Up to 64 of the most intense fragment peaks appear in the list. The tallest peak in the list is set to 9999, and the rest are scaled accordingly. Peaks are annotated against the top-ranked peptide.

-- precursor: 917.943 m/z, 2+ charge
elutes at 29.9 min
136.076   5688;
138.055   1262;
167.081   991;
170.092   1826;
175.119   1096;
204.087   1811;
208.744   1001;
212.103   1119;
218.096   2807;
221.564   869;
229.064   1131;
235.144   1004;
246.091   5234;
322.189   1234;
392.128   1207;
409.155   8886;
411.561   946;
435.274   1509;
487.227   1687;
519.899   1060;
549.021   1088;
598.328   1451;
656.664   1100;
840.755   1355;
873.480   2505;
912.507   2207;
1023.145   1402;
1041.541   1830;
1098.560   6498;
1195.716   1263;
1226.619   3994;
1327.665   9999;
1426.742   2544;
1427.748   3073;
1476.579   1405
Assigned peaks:
y1	175.119
y2	322.189
y3	435.274
y4	598.328
y7	912.507
y8	1041.541
y9	1098.560
y10	1226.619
y11	1327.665
y12	1426.742
b2	246.091
b3	409.155
b2-17	229.064
b3-17	392.128
a2	218.096
imm. Y	136.076
y12+i	1427.748
What it could be:
1. NMYVTQGESLNYLFR (confident)
Modified residues: none
Formula: C82H123N21O25S
Monoisotopic mass: 1833.8720 Da
Share of listed intensity explained: 72%
Bond coverage: 11 of 14
Order taken from the database: N1-M2, S9-N11

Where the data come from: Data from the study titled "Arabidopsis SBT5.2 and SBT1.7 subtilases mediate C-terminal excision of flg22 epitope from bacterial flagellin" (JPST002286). Peptides were produced with trypsin as the protease. Fragmentation was carried out by HCD, with Q Exactive as the instrument.